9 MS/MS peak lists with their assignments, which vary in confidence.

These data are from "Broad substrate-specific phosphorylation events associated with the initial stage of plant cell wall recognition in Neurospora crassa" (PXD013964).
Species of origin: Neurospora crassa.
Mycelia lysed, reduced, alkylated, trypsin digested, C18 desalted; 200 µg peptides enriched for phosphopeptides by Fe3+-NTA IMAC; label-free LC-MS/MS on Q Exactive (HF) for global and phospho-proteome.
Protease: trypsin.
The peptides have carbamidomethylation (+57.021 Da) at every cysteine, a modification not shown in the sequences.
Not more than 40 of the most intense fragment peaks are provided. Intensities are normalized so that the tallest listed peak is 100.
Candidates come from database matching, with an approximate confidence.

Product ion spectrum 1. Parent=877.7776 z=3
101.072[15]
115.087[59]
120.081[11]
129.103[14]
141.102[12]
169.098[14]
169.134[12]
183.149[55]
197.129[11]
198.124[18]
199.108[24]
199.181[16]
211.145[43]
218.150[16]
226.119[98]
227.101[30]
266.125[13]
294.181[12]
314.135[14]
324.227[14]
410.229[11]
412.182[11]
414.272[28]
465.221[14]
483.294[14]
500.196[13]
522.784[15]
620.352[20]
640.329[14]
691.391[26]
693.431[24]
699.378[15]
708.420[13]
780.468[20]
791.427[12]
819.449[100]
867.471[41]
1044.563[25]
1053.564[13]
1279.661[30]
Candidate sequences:
  ILQHQAQPQPLPESADSPLS[Phospho]PVAK [good, 90%]
Identified fragments:
imm(Q) 101.072
y1-H2O 129.103
a2 199.181
y2 218.150
internal-PES 314.135
b7²⁺ 410.229
y4 414.272
internal-QHQA 465.221
y5-H3PO4 483.294
internal-PESAD 500.196
b9²⁺ 522.784
b5 620.352
y13-H3PO4²⁺ 640.329
b6 691.391
y7-H3PO4 693.431
y8-H3PO4 780.468
b7 819.449
b9 1044.563
y11-H3PO4 1053.564
y13-H3PO4 1279.661

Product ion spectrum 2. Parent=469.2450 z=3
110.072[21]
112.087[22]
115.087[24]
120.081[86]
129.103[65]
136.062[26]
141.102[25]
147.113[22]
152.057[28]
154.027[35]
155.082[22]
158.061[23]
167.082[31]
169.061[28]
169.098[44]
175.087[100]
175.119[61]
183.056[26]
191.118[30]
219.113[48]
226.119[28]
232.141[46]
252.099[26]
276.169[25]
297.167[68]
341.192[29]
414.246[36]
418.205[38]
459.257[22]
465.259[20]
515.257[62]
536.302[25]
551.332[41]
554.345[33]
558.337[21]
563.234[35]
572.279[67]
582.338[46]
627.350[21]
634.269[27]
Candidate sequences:
  RVASPAVVS[Phospho]PGTGK [good, 90%]
Identified fragments:
imm(R-NH3) 112.087
b2-NH3²⁺ 120.081
y1-H2O 129.103
y1 147.113
b4 414.246
y5 459.257
a6 554.345
b6 582.338
y7-H3PO4 627.350

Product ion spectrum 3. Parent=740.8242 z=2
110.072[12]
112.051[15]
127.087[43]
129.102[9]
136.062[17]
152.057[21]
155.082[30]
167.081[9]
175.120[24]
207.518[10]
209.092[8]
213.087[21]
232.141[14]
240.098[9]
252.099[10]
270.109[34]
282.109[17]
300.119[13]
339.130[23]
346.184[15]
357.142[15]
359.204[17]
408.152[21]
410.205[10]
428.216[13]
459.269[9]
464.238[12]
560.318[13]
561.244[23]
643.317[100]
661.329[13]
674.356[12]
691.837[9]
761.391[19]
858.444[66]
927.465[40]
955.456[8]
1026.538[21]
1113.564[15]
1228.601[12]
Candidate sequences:
  GPDSVS[Phospho]PSNTLNGR [firm, 99%]
Identified fragments:
a2 127.087
b2 155.082
y1 175.120
internal-PD 213.087
y2 232.141
b3-H2O 252.099
b3 270.109
internal-PDS-H2O 282.109
internal-PDS 300.119
b4-H2O 339.130
y3 346.184
b4 357.142
y4 459.269
y9-H3PO4²⁺ 464.238
y5 560.318
y6 674.356
prec-H3PO4²⁺ 691.837
y7 761.391
y8 858.444
y9-H3PO4 927.465
y10-H3PO4 1026.538
y11-H3PO4 1113.564
y12-H3PO4 1228.601

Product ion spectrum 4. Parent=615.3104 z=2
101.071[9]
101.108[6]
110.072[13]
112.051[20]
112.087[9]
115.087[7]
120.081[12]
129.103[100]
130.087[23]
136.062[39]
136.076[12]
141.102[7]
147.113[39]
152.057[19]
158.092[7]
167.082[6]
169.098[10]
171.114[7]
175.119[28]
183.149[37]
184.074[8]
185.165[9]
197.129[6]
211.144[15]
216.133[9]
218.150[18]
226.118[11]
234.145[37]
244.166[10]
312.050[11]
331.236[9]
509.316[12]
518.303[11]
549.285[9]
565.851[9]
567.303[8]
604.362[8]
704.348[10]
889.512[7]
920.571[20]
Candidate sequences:
  KNSS[Phospho]SLSLVSK [speculative, 25%]
  KNSSS[Phospho]LSLVSK [speculative, 20%]
  KNS[Phospho]SSLSLVSK [speculative, 20%]
  KNSSSLS[Phospho]LVSK [speculative, 20%]
These differ only in where the modification sits.
Identified fragments, taking the likeliest candidate:
a1 101.108
y1-H2O 129.103
y1-NH3 130.087
y1 147.113
y2-H2O 216.133
b2-NH3 226.118
y2 234.145
y9-H3PO4 889.512

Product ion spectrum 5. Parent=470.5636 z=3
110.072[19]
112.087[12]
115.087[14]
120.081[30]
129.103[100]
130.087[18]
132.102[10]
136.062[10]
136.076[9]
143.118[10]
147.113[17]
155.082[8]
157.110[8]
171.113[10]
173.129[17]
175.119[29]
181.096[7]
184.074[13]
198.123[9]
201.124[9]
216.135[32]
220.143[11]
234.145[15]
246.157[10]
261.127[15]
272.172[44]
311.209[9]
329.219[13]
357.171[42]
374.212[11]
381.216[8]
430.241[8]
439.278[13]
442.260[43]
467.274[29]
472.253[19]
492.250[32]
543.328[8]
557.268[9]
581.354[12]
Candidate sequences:
  SKIPGGSKTDS[Phospho]PR [fair, 80%]
  SKIPGGSKT[Phospho]DSPR [speculative, 10%]
These differ only in where the modification sits.
Identified fragments, taking the likeliest candidate:
imm(R-NH3) 112.087
y1-H2O 157.110
y1 175.119
b2-H2O 198.123
b2 216.135
y2 272.172
b3-H2O 311.209
b3 329.219
y10-H3PO4²⁺ 492.250
y5-H3PO4 557.268

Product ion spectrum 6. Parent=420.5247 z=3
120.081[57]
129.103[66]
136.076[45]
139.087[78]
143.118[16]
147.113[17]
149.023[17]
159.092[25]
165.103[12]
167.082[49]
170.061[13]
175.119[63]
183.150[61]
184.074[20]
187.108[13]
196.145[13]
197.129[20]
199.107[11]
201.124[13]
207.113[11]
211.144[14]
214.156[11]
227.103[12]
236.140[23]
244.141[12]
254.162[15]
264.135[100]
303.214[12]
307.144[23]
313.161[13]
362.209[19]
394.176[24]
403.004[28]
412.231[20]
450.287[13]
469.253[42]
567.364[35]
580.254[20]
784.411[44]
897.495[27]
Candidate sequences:
  RSS[Phospho]VGIWSCK [good, 95%]
  RS[Phospho]SVGIWSCK [speculative, 5%]
These differ only in where the modification sits.
Identified fragments, taking the likeliest candidate:
y1-H2O 129.103
y1 147.113
imm(W) 159.092
b2 244.141
y2 307.144
b3-H3PO4 313.161
y3 394.176
b4-H3PO4 412.231
b5-H3PO4 469.253
y4 580.254

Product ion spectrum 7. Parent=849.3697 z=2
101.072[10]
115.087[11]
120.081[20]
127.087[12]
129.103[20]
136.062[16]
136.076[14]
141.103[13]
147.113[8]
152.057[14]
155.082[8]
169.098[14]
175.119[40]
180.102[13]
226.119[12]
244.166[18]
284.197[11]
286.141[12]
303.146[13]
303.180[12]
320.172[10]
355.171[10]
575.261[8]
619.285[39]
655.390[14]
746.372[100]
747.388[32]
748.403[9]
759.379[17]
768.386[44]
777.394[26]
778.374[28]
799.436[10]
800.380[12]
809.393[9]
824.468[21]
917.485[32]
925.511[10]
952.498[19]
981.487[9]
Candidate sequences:
  YRETS[Phospho]PVSFGM[Oxidation]TAR [tentative, 55%]
Identified fragments:
imm(F) 120.081
imm(Y) 136.076
y1 175.119
b2-NH3 303.146
b2 320.172
b5-H3PO4 619.285
prec-H3PO4²⁺ 800.380
y9-CH4SO 917.485
y9 981.487

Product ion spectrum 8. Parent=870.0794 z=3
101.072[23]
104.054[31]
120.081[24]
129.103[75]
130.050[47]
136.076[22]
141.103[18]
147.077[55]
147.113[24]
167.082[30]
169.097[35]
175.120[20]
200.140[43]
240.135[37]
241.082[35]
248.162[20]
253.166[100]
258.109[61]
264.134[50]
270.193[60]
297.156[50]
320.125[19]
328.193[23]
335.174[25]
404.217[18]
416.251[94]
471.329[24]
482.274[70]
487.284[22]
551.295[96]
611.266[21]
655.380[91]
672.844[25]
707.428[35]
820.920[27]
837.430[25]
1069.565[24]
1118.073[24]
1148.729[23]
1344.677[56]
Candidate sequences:
  IRPDS[Phospho]PSTTQTPSSTRPVSEKEQ [fair, 70%]
  IRPDSPSTTQT[Phospho]PSSTRPVSEKEQ [speculative, 15%]
These differ only in where the modification sits.
Identified fragments, taking the likeliest candidate:
imm(Q) 101.072
y1-NH3 130.050
y1 147.077
b3-H2O²⁺ 175.120
b2-NH3 253.166
y2-H2O 258.109
b2 270.193
y3 404.217
b4 482.274
b5-H3PO4 551.295
y12²⁺ 672.844
prec-H3PO4³⁺ 837.430
b21-H3PO4²⁺ 1118.073
y12 1344.677

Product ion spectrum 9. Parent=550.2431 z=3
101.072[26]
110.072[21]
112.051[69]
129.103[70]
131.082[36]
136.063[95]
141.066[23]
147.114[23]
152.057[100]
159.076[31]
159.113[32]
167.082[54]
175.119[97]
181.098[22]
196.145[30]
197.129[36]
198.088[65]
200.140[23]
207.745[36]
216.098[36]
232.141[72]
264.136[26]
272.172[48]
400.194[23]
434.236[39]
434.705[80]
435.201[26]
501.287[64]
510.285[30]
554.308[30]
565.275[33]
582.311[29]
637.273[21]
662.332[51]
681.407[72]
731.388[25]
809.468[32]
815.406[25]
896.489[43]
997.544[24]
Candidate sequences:
  QIAKT[Phospho]PST[Phospho]PMTASR [tentative, 45%]
  QIAKT[Phospho]PS[Phospho]TPMTASR [speculative, 20%]
  QIAKTPS[Phospho]T[Phospho]PMTASR [speculative, 20%]
These differ only in where the modification sits.
Identified fragments, taking the likeliest candidate:
a1 101.072
y1 175.119
y4 434.236
y5 565.275
y6 662.332